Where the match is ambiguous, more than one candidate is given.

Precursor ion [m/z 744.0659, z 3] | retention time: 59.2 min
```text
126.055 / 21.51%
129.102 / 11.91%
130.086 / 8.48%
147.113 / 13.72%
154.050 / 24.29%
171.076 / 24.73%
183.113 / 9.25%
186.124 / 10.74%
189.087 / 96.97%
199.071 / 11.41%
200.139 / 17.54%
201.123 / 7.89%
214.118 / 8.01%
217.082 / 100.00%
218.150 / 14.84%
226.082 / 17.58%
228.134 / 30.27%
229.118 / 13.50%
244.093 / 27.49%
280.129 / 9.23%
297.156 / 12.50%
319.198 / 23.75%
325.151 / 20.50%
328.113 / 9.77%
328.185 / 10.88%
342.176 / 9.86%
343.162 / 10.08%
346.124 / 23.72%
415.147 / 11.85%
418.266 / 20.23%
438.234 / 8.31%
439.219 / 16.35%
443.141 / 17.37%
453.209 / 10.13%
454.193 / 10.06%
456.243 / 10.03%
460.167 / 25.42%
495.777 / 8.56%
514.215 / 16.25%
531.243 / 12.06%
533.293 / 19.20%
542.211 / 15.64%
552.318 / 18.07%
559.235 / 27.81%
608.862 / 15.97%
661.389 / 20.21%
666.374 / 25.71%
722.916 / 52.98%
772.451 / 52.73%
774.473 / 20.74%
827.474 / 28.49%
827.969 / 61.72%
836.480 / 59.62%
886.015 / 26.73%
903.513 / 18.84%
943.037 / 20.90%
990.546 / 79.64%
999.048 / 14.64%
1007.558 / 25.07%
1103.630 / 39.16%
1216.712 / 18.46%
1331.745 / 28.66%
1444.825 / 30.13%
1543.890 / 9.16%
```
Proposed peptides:
* SEENVQVLDLLSELKDVTAK (99%)
Formula: C96H164N24O36; Monoisotopic mass: 2229.1740 Da; Source protein: HAUS augmin-like complex subunit 8 (HAUS8, Q9BT25); Position in protein: 284-303; Organism: Homo sapiens; Precursor neutral mass: 2229.176 Da; Stretches of unproven order: S1-E2
Ions assigned: y1 = 147.113, y2 = 218.150, y3 = 319.198, y4 = 418.266, y5 = 533.293, y6 = 661.389, y7 = 774.473, y8 = 903.513, y9 = 990.546, y9++ = 495.777, y10 = 1103.630, y10++ = 552.318, y11 = 1216.712, y11++ = 608.862, y12 = 1331.745, y12++ = 666.374, y13 = 1444.825, y13++ = 722.916, y14 = 1543.890, y14++ = 772.451, y15++ = 836.480, y16++ = 886.015, y17++ = 943.037, y18++ = 1007.558, b2 = 217.082, b3 = 346.124, b4 = 460.167, b5 = 559.235, y1-H2O = 129.102, y1-NH3 = 130.086, y2-H2O = 200.139, y2-NH3 = 201.123, y15-H2O++ = 827.474, y15-NH3++ = 827.969, y18-NH3++ = 999.048, b2-H2O = 199.071, b3-H2O = 328.113, b4-NH3 = 443.141, b5-NH3 = 542.211, a2 = 189.087, a5 = 531.243, internal NV-CO = 186.124, internal NV = 214.118, internal EN-H2O = 226.082, internal VQ = 228.134, internal LD = 229.118, internal EN = 244.093, internal ENV-H2O = 325.151, internal VLD = 328.185, internal NVQ = 342.176, internal ENV = 343.162, internal QVLD = 456.243

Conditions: Taxonomy: Homo sapiens. Fragmented using HCD.